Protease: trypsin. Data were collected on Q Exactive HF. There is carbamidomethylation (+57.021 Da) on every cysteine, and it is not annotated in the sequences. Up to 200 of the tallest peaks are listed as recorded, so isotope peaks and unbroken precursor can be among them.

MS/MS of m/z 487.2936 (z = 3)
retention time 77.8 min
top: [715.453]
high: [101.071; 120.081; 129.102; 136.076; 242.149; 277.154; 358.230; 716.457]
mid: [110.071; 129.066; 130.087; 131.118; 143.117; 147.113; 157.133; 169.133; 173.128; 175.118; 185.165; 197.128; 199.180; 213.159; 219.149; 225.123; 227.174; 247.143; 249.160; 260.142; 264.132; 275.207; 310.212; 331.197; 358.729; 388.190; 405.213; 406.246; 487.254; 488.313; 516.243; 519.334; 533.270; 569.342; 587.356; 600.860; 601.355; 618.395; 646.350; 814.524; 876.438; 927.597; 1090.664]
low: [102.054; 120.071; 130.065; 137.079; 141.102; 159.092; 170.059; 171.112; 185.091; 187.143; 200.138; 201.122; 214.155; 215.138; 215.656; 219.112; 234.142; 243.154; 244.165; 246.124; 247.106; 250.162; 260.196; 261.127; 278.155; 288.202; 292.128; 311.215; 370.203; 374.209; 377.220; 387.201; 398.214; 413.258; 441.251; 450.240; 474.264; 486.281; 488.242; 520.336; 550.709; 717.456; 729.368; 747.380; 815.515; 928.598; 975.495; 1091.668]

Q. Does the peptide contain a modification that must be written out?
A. No, there is none to report.

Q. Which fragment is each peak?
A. 147.113 is y1, 275.207 is y2, 406.246 is y3, 519.334 is y4, 618.395 is y5, 715.453 is y6, 358.230 is y6++, 814.524 is y7, 927.597 is y8, 1090.664 is y9, 129.066 is b2, 242.149 is b3, 370.203 is b4, 533.270 is b5, 646.350 is b6, 129.102 is y1-H2O, 130.087 is y1-NH3, 601.355 is y10-NH3++, 516.243 is b5-NH3, 101.071 is a2, 214.155 is a3, 169.133 is VP-CO internal, 185.165 is LV-CO internal, 197.128 is VP internal, 213.159 is LV internal, 249.160 is YL-CO internal, 260.142 is MK internal, 264.132 is QY-CO internal, 277.154 is YL internal, 292.128 is QY internal, 310.212 is LVP internal, 405.213 is LQY internal, 441.251 is PVLM internal, 136.076 is immonium Y, 137.079 is immonium Y 13C, 243.154 is b3 13C, 250.162 is YL-CO internal 13C, 278.155 is YL internal 13C, 311.215 is LVP internal 13C, 358.729 is y6++ 13C, 520.336 is y4 13C, 716.457 is y6 13C, 717.456 is y6 13C2, 928.598 is y8 13C, 1091.668 is y9 13C

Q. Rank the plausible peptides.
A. GALQYLVPVLMKK (confident)
Further peaks fit a co-eluting peptide: AGLVFVFNFHPSK [z=3] - 234.142 is y2, 331.197 is y3, 587.356 is b6, 729.368 is y6, 876.438 is y7